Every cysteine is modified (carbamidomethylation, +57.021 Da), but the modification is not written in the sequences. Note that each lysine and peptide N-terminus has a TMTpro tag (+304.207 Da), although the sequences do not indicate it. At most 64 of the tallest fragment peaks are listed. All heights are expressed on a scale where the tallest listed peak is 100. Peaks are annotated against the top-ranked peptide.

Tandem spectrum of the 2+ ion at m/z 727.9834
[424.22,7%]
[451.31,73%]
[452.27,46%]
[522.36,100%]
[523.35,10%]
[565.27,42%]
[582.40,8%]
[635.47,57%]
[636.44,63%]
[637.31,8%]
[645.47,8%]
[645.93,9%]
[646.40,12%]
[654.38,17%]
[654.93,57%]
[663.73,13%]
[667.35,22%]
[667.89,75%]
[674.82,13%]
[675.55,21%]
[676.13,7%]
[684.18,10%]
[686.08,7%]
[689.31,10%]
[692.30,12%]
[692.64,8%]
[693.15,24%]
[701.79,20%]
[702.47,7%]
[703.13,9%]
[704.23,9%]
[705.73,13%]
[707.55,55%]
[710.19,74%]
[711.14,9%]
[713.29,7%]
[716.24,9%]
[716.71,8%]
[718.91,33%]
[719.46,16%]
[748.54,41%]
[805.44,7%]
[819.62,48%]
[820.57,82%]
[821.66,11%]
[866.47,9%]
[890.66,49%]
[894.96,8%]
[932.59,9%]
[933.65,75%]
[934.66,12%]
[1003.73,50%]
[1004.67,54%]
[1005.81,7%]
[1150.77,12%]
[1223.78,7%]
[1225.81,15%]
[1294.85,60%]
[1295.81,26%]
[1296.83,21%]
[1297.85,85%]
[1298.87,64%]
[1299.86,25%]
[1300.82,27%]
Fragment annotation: 522.36 (y2), 820.57 (b5), 933.65 (b6), 451.31 (y1), 636.44 (b3), 635.47 (y3), 707.55 (b4), 1004.67 (b7), 1003.73 (y7), 890.66 (y6), 819.62 (y5), 565.27 (b2), 748.54 (y4), 718.91 (prec-H2O^2), 934.66 (b6 isotope), 821.66 (b5 isotope), 523.35 (y2 isotope), 637.31 (b3 isotope), 1005.81 (b7 isotope), 424.22 (a1)
Sequence: FLAALIAK
Chance of being right: 0.99
Formula: C58[13C]14H121N11[15N]4O15
Mass error: +0.3 ppm
Share of listed intensity explained: 48%
Cleavages seen: 7 of 7
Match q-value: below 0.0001
Protein match: Cell envelope-associated transcriptional attenuator LytR-CpsA-Psr (KY5_3211, A0A291Q961)
Taxon: Streptomyces formicae

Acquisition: The sample was sourced from Streptomyces formicae. Conditions of this sample: material: whole-cell biomass; medium: SFM agar; time: 5 days growth. Cleavage enzyme: trypsin. Instrument: Orbitrap Eclipse (fragmentation by CID). Low-resolution MS/MS; allow 0.5 m/z on fragment masses.